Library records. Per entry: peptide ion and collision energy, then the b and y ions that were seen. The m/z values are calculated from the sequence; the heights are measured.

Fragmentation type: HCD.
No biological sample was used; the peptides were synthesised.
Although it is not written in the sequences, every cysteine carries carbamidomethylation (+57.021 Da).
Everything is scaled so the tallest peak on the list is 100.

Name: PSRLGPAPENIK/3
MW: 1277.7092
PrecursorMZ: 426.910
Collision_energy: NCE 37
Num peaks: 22
147.113 33 y1+
171.100 2 b3++
256.153 28 b5++
260.197 11 y2+
300.671 12 y5++
304.679 15 b6++
340.198 14 b7++
341.193 18 b3+
374.240 20 y3+
384.716 1 y7++
388.724 5 b8++
453.246 1 b9++
503.282 12 y4+
511.299 100 b5+
591.336 12 y11++
600.335 42 y5+
608.352 3 b6+
671.372 6 y6+
679.389 42 b7+
825.446 2 y8+
905.484 6 b9+
1019.527 6 b10+

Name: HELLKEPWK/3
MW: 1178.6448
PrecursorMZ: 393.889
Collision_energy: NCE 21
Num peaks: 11
147.113 25 y1+
215.626 12 y3++
267.109 25 b2+
344.195 12 y5++
375.711 75 b6++
380.193 38 b3+
430.245 100 y3+
493.277 75 b4+
517.277 50 b8++
559.287 38 y4+
621.372 25 b5+

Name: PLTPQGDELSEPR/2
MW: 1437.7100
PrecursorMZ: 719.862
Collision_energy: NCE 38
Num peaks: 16
175.119 10 y1+
211.144 85 b2+
272.172 89 y2+
312.192 28 b3+
401.214 4 y3+
488.246 15 y4+
564.270 19 y10++
601.330 19 y5+
614.794 3 y11++
730.373 39 y6+
845.400 9 y7+
902.421 54 y8+
1030.480 22 y9+
1127.533 100 y10+
1228.580 15 y11+
1341.664 4 y12+

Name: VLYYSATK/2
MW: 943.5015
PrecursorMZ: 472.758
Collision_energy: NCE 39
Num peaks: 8
147.113 50 y1+
213.160 44 b2+
248.160 99 y2+
319.198 53 y3+
406.230 100 y4+
569.293 73 y5+
732.356 62 y6+
845.440 14 y7+

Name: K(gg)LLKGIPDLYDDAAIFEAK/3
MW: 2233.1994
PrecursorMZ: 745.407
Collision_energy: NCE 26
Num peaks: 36
147.113 5 y1+
218.150 18 y2+
299.208 2 b4++
347.193 12 y3+
356.229 11 b2+
384.261 5 b6++
432.787 4 b7++
469.313 12 b3+
490.300 43 b8++
494.261 43 y4+
546.842 99 b9++
597.408 6 b4+
607.345 33 y5+
628.374 46 b10++
654.430 6 b5+
678.382 48 y6+
685.888 27 b11++
734.354 75 y13++
743.401 27 b12++
749.419 33 y7+
767.514 100 b6+
778.920 27 b13++
814.438 22 b14++
819.406 1 y15++
864.446 48 y8+
870.980 7 b15++
883.454 2 y16++
939.996 6 y17++
944.514 3 b16++
1009.036 3 b17++
1044.554 1 b18++
1092.678 40 b9+
1142.536 52 y10+
1255.620 6 y11+
1370.647 5 y12+
1467.700 6 y13+

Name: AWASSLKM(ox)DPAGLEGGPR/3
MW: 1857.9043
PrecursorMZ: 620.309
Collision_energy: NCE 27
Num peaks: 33
175.119 4 y1+
258.124 39 b2+
272.172 1 y2+
329.161 8 b3+
329.193 3 y3+
386.215 14 y4+
416.193 2 b4+
427.230 10 y9++
484.743 1 y10++
503.737 4 b9++
515.257 19 y5+
552.263 5 b10++
587.782 4 b11++
616.292 7 b12++
622.309 10 y12++
628.341 5 y6+
672.834 1 b13++
678.851 6 y13++
685.363 33 y7+
722.367 15 y14++
737.356 4 b14++
756.400 5 y8+
765.867 43 b15++
794.377 2 b16++
801.401 100 y16++
853.453 18 y9+
894.441 2 y17++
968.480 5 y10+
1006.466 8 b9+
1115.515 5 y11+
1174.556 1 b11+
1231.578 3 b12+
1243.610 1 y12+

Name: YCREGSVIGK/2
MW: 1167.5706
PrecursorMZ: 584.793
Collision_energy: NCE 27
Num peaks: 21
147.113 26 y1+
204.134 100 y2+
317.218 36 y3+
324.101 4 b2+
377.153 3 b6++
416.287 3 y4+
423.246 1 y8++
426.687 7 b7++
480.202 4 b3+
483.229 2 b8++
503.261 4 y9++
511.740 2 b9++
560.340 4 y6+
609.245 5 b4+
666.266 2 b5+
689.383 2 y7+
753.298 9 b6+
845.484 5 y8+
852.367 68 b7+
965.451 96 b8+
1022.472 33 b9+

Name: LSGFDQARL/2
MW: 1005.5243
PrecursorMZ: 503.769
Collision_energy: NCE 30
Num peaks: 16
132.102 18 y1+
201.123 37 b2+
258.145 4 b3+
288.203 6 y2+
359.240 10 y3+
375.201 6 y6++
403.711 2 y7++
405.213 1 b4+
438.222 4 b8++
447.227 8 y8++
487.299 25 y4+
602.326 49 y5+
749.394 17 y6+
806.416 100 y7+
875.437 8 b8+
893.448 94 y8+

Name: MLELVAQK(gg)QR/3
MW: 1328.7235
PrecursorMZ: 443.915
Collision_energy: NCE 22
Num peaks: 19
175.119 20 y1+
245.132 39 b2+
303.178 34 y2+
337.191 6 y4++
372.709 26 y5++
374.174 16 b3+
422.243 43 y6++
478.785 40 y7++
487.258 21 b4+
514.284 7 b8++
543.307 100 y8++
545.315 58 y3+
586.327 17 b5+
599.849 80 y9++
657.364 8 b6+
673.374 43 y4+
744.411 62 y5+
843.480 25 y6+
956.564 7 y7+

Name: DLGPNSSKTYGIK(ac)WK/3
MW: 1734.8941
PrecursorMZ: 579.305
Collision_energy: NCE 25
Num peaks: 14
229.118 11 b2+
286.140 3 b3+
333.192 1 y2+
418.737 1 y6++
576.824 2 y9++
616.382 1 y4+
620.340 4 y10++
673.403 7 y5+
677.362 5 y11++
725.888 19 y12++
754.399 100 y13++
836.466 2 y6+
900.442 1 b9+
937.514 2 y7+

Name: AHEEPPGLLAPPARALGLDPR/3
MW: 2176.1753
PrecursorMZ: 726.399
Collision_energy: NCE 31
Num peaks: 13
175.119 5 y1+
209.103 24 b2+
272.172 100 y2+
338.146 15 b3+
467.188 15 b4+
807.478 1 y16++
831.400 1 b8+
856.004 9 y17++
920.526 2 y18++
944.484 2 b9+
953.513 6 b19++
985.047 4 y19++
1015.521 2 b10+

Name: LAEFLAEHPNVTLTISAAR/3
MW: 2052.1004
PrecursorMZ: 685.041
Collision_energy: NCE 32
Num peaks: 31
175.119 8 y1+
185.128 68 b2+
246.156 1 y2+
314.171 25 b3+
317.193 4 y3+
404.225 21 y4+
456.235 1 b8++
461.239 11 b4+
517.309 14 y5+
561.783 1 b10++
571.830 9 y11++
574.324 2 b5+
618.357 27 y6+
640.359 22 y12++
704.881 7 y13++
731.441 14 y7+
740.399 33 y14++
796.941 42 y15++
832.489 20 y8+
870.476 42 y16++
911.462 4 b8+
931.557 7 y9+
934.997 45 y17++
970.515 33 y18++
1045.600 7 y10+
1122.558 2 b10+
1142.653 100 y11+
1221.626 1 b11+
1279.712 10 y12+
1408.754 3 y13+
1479.791 3 y14+

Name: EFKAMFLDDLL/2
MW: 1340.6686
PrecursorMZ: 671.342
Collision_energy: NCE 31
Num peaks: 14
132.102 27 y1+
245.186 28 y2+
277.118 4 b2+
405.213 4 b3+
434.225 2 b7++
476.250 16 b4+
549.252 4 b9++
607.291 19 b5+
754.359 18 b6+
867.443 10 b7+
982.470 10 b8+
1065.565 4 y9+
1097.497 100 b9+
1210.581 6 b10+